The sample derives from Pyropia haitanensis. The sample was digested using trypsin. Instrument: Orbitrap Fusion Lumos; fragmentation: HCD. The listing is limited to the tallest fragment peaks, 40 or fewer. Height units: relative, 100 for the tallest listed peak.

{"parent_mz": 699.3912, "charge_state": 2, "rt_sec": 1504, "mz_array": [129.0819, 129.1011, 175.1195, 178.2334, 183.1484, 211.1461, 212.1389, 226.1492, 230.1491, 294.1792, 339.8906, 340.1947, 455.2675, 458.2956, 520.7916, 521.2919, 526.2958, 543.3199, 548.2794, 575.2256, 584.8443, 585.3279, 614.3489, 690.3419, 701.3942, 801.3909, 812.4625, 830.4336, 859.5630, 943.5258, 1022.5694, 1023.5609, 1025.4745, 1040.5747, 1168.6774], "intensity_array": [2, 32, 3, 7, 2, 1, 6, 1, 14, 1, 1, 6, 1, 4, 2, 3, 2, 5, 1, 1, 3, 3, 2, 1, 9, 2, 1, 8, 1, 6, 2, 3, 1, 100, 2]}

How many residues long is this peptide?
Length: 14 residues.

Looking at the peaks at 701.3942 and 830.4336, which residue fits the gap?
The spacing comes out at 129.0394. That corresponds to glutamate (E), residue mass 129.0426.

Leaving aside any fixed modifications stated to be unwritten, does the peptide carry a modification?
No, there is none to report.

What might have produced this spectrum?
1. GATKPLESAPGTIR (99%)

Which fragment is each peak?
y(1) at 175.1195, int. PL-CO at 183.1484, int. PL at 211.1461, int. TK-H2O at 212.1389, int. TK at 230.1491, b(4)-H2O at 340.1947, b(5) at 455.2675, y(10)²⁺ at 520.7916, y(5)-NH3 at 526.2958, y(5) at 543.3199, y(11)²⁺ at 584.8443, y(7) at 701.3942, y(8) at 830.4336, y(9) at 943.5258, y(10)-H2O at 1022.5694, y(10)-NH3 at 1023.5609, y(10) at 1040.5747, y(11) at 1168.6774

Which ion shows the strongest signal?
You are looking at y(10) at m/z 1040.5747, which corresponds to the last 10 residues (PLESAPGTIR), charge 1+.

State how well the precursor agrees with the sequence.
Theory gives m/z 699.3910; the error is then +0.3 ppm.